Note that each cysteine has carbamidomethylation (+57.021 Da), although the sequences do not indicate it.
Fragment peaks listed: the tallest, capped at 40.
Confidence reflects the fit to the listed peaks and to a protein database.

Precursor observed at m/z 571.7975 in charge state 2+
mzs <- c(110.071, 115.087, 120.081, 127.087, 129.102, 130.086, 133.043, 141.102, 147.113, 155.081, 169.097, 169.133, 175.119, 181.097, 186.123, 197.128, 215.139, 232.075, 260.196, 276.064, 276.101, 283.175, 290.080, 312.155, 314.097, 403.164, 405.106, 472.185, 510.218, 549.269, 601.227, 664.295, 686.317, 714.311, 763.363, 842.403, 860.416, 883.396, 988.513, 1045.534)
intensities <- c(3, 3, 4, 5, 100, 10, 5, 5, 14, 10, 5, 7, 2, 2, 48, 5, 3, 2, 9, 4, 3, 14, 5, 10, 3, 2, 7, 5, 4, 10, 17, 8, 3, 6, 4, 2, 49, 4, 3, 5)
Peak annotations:
- 147.11: y(1) +K
- 260.20: y(2) +I
- 549.27: y(4) +CE
- 664.30: y(5) +D
- 763.36: y(6) +V
- 860.42: y(7) +P
- 988.51: y(8) +K
- 1045.53: y(9) +G
- 155.08: b(2) +PG
- 283.18: b(3) +K
- 883.40: b(8)
- 129.10: y(1)-H2O
- 130.09: y(1)-NH3
- 842.40: y(7)-H2O
- 127.09: a(2)
- 312.16: internal PVD
- 403.16: internal CEI
- 405.11: internal DCE
- 472.19: internal PVDC
- 601.23: internal PVDCE
- 714.31: internal PVDCEI
- 133.04: imm. C(cam)
Ranking: {"PGKPVDCEIK": 0.99}
PTMs: only the fixed ones; Precursor error: +0.3 ppm; Source protein: Aconitate hydratase, mitochondrial (LOC118264042, A0A9R0CX38); Location: 740-749; Observed mass: 1141.580 Da

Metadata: Species in the dataset: Spodoptera frugiperda and Trichoplusia ni. Sample conditions: strain: Sf21; material: cells; extract: tryptic peptides, high pH reversed-phase prefractionated; method: MaxQuant Andromeda peak list, HCD FTMS. Digestion: trypsin. These are deconvoluted peaks, so an ion of higher charge, the precursor included, can appear at its 1+ m/z.